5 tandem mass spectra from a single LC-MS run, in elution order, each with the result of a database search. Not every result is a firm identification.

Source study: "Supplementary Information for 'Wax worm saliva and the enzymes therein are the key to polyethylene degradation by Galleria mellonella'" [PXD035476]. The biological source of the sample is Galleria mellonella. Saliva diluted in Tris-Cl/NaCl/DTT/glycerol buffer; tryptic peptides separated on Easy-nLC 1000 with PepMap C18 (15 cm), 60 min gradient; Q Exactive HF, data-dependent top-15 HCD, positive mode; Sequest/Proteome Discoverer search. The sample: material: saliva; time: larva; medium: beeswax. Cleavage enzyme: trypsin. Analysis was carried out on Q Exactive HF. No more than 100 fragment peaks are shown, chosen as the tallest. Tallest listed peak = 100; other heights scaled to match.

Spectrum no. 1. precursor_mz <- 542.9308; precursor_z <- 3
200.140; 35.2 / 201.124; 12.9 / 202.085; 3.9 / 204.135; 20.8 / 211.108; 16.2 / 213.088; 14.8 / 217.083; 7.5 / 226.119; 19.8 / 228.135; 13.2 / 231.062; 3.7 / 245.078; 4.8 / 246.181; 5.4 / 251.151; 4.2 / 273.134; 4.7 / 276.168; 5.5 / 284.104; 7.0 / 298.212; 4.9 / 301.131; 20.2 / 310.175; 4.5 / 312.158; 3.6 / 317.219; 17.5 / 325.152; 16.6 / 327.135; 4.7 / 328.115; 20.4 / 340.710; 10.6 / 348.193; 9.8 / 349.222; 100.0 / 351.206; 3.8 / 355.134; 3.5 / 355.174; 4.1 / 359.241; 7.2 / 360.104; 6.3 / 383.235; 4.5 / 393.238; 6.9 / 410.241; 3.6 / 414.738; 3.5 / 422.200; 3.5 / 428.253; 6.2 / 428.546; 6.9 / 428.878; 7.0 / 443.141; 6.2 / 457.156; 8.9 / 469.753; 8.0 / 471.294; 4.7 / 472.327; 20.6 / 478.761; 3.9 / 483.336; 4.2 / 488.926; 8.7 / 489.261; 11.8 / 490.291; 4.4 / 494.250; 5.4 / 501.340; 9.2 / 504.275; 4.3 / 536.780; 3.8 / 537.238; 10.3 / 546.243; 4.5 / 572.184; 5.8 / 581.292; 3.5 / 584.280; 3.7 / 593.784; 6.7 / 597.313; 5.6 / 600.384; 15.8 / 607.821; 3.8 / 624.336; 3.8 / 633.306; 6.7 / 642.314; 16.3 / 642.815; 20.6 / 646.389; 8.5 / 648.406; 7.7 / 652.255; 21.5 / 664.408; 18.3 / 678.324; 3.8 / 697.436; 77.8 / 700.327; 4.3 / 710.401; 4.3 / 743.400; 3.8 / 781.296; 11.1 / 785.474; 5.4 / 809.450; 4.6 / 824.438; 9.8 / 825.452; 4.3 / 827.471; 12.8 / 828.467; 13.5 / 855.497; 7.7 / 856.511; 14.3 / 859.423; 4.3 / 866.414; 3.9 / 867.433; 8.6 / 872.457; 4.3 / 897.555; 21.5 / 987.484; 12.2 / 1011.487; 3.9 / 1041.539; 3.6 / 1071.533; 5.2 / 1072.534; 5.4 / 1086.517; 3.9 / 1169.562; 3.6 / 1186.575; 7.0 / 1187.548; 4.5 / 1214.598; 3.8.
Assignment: QVDPDDEYYK[+57.0215]IGK, 0.70
Annotated peaks: a2 (200.140); b6-H2O (652.255); y2 (204.135); y10²⁺ (642.815); internal DPD (328.115); y3 (317.219); b3-H2O (325.152); b2-NH3 (211.108); y6 (828.467); b2 (228.135); b7-H2O (781.296); b5-H2O (537.238); internal PDDE (457.156); y10³⁺ (428.878); internal DDE (360.104); internal DPDD (443.141); y8 (1072.534); y9 (1187.548); y11²⁺ (700.327); y8²⁺ (536.780); internal VDP (312.158); y9-H2O (1169.562); b4-H2O (422.200); y6²⁺ (414.738)

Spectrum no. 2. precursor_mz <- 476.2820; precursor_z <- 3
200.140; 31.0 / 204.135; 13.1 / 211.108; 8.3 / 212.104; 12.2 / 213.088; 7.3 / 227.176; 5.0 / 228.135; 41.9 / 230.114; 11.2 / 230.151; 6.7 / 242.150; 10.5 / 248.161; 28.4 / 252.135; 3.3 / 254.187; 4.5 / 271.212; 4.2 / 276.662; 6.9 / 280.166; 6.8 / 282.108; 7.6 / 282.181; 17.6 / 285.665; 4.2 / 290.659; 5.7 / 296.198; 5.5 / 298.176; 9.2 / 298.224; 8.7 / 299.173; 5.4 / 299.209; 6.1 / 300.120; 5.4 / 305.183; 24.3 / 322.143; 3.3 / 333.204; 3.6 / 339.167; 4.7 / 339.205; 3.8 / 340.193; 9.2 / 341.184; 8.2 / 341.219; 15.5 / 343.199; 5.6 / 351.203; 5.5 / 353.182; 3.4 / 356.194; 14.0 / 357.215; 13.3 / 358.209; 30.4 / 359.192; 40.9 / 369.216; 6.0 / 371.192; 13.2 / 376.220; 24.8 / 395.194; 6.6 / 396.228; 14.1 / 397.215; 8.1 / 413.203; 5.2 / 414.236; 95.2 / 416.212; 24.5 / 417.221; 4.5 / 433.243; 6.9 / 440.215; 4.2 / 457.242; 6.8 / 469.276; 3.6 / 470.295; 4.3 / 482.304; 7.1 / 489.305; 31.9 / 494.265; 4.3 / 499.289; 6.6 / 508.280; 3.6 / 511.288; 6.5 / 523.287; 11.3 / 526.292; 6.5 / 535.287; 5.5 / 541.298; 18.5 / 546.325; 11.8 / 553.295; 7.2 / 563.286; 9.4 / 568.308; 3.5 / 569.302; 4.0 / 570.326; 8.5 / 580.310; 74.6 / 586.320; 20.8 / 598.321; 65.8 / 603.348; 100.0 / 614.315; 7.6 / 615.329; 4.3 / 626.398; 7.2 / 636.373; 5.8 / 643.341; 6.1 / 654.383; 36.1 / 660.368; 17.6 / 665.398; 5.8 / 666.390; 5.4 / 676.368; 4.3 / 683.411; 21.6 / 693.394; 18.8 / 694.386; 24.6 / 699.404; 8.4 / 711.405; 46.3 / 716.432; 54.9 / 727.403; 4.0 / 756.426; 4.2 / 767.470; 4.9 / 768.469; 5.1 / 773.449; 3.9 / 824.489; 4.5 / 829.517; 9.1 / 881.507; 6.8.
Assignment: [+57.0215]-KLDPSLLNIQTK, 0.50; K[+57.0215]LDPSLLNIQTK, 0.20
Annotated peaks for the first candidate: y5 (603.348); b3 (414.236); b5-H2O (580.310); b5 (598.321); y6 (716.432); b6 (711.405); internal LN (228.135); y3-NH3 (359.192); y4 (489.305); internal LN-CO (200.140); y3-H2O (358.209); y2 (248.161); y3 (376.220); b6-NH3 (694.386); a6 (683.411); y5-NH3 (586.320); b6-H2O (693.394); b2-NH3 (282.181); internal LLN (341.219); b3-H2O (396.228); internal NIQ (356.194); internal QT-H2O (212.104); internal QT (230.114); internal IQ (242.150); internal PSL (298.176); y7 (829.517); a5 (570.326); y6-NH3 (699.404); internal DPS-H2O (282.108); internal DP (213.088); internal PSL-H2O (280.166); internal NIQT (457.242); y2-H2O (230.151); b4 (511.288); b2 (299.209); b5-H2O²⁺ (290.659); internal IQT (343.199); internal DPS (300.120); internal LDPS (413.203); internal LL (227.176); b7 (824.489); b4-NH3 (494.265); a2 (271.212); internal LNIQ (469.276)

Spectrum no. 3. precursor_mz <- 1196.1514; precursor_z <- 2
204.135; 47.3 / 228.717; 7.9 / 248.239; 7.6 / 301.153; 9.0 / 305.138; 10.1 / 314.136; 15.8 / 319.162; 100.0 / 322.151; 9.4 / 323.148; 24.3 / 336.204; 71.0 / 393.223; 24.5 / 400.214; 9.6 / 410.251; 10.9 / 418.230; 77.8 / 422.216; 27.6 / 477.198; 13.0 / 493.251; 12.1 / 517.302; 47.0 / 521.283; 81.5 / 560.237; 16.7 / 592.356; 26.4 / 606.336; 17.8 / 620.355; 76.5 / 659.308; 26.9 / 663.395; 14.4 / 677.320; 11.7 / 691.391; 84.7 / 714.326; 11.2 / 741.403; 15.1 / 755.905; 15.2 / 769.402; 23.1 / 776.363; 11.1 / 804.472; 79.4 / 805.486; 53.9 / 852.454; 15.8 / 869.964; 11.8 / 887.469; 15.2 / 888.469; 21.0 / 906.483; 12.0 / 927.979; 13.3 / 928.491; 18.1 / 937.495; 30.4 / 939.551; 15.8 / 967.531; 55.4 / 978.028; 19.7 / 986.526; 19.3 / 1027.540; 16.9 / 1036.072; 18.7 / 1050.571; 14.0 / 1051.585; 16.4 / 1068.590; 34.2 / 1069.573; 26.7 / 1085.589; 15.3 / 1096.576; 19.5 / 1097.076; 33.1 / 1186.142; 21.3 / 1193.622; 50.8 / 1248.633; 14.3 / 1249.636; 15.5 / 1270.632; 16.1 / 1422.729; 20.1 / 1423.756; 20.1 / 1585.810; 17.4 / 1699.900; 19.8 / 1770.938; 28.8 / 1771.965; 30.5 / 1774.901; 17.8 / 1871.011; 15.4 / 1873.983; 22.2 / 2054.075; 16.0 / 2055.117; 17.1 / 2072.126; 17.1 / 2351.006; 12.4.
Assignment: VVHGQVALYTKPSEYTVVVN[+0.9840]GK selected as M+2, 0.90
Elemental formula: C109H173N27O33
Bonds covered: 14 of 21
Annotated peaks: y3 (319.162); b7 (691.391); b5 (521.283); b8 (804.472); y4 (418.230); b6 (620.355); b3 (336.204); b9 (967.531); y11 (1193.622); y2 (204.135); y5 (517.302); b10 (1068.590); internal VHGQ (422.216); a6 (592.356); b4 (393.223); internal HGQ (323.148); p-H2O²⁺ (1186.142); y13 (1422.729); b18-NH3²⁺ (978.028); b18²⁺ (986.526); b19²⁺ (1036.072); b17-NH3²⁺ (928.491); y14 (1585.810); y19²⁺ (1027.540); y19 (2054.075); internal PSE (314.136); b16²⁺ (887.469); a7 (663.395); b10-H2O (1050.571); b17-H2O²⁺ (927.979); internal PSEY (477.198); internal PSEYTV (677.320); y3-H2O (301.153)

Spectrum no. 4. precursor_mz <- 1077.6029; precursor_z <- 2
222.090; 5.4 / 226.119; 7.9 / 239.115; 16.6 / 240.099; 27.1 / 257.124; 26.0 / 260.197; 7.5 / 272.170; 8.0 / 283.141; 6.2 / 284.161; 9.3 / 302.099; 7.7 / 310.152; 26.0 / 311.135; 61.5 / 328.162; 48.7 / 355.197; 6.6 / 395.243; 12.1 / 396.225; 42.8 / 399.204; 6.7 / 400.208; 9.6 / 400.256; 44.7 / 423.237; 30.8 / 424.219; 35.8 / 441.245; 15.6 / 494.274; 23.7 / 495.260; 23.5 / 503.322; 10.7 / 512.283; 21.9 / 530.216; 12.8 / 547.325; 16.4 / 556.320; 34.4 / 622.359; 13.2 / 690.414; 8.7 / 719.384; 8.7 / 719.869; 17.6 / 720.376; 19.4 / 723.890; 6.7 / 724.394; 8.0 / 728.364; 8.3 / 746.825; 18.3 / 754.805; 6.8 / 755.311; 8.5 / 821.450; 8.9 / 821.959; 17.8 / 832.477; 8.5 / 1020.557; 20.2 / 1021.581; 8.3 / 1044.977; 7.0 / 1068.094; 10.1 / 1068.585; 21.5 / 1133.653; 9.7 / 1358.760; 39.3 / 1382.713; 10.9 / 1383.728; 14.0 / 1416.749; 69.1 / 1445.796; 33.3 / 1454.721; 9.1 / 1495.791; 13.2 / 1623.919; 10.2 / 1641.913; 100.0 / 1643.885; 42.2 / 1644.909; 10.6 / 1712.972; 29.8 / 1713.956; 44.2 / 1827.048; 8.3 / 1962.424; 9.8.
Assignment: QQAIAPVSPQITSLTDKDIK selected as M+1, 0.99
Elemental formula: C94H161N25O32
Bonds covered: 12 of 19
Annotated peaks: y15 (1641.913); b3-NH3 (311.135); b3 (328.162); y12 (1358.760); b4-NH3 (424.219); y13 (1445.796); b4-H2O (423.237); y16 (1712.972); b2-NH3 (240.099); b3-H2O (310.152); b2 (257.124); b5-H2O (494.274); b5-NH3 (495.260); b5 (512.283); p-NH3²⁺ (1068.585); b10 (1020.557); y15²⁺ isotope (821.959); b2-H2O (239.115); b4 (441.245); y11-H2O²⁺ (622.359); y4 (503.322); y15-H2O (1623.919); p-H2O²⁺ (1068.094); b11 (1133.653); internal PVS (284.161); y15²⁺ (821.450); y6 (719.384); y7 (832.477); internal PQ (226.119); y2 (260.197); internal APVS (355.197)

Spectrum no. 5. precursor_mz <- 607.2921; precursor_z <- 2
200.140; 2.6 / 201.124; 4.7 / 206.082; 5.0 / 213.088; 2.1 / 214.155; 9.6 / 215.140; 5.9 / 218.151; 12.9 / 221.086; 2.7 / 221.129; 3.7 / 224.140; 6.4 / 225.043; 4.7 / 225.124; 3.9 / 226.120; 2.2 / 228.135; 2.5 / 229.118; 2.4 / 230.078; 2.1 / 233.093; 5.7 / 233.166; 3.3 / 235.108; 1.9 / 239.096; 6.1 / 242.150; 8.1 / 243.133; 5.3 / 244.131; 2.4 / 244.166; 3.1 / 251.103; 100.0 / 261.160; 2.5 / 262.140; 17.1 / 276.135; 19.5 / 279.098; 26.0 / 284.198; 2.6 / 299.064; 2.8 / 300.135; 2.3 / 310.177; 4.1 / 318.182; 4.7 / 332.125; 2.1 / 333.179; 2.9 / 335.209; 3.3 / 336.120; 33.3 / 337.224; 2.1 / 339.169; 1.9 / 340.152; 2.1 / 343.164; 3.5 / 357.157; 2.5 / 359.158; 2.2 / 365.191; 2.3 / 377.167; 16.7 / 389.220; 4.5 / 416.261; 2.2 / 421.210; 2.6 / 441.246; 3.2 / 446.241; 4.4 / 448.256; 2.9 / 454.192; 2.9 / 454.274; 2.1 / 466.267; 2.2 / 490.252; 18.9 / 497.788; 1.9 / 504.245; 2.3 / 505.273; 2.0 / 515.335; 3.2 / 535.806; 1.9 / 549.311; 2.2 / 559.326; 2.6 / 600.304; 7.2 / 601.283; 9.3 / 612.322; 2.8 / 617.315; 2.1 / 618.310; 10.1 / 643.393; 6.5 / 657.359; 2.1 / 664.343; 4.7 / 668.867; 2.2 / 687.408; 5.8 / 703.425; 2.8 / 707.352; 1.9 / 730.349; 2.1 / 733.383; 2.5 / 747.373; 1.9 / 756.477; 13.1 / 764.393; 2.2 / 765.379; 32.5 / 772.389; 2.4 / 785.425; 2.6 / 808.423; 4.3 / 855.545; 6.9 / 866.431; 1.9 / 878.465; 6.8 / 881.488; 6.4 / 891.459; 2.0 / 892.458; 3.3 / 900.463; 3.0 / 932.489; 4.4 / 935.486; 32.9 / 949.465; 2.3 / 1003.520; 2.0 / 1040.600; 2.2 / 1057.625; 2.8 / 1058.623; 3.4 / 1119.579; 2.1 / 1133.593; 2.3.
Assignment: DYGLFQIN[+0.9840]DK, 0.99
Elemental formula: C55H80N12O19
Bonds covered: 7 of 9
Annotated peaks: a2 (251.103); b3 (336.120); y8 (935.486); y6 (765.379); b2 (279.098); internal FQ (276.135); y4 (490.252); y2 (262.140); y3 (377.167); y5 (618.310); internal QI-CO (214.155); y5-NH3 (601.283); internal QI (242.150); y5-H2O (600.304); y7 (878.465); internal IN[+0.9840]-CO (201.124); internal GLF (318.182); internal LFQ (389.220); internal GLFQ (446.241); internal LF-CO (233.166); internal LF (261.160); internal IN[+0.9840] (229.118); y2-H2O (244.131); internal FQIN[+0.9840] (504.245); y3-H2O (359.158); y6-H2O (747.373)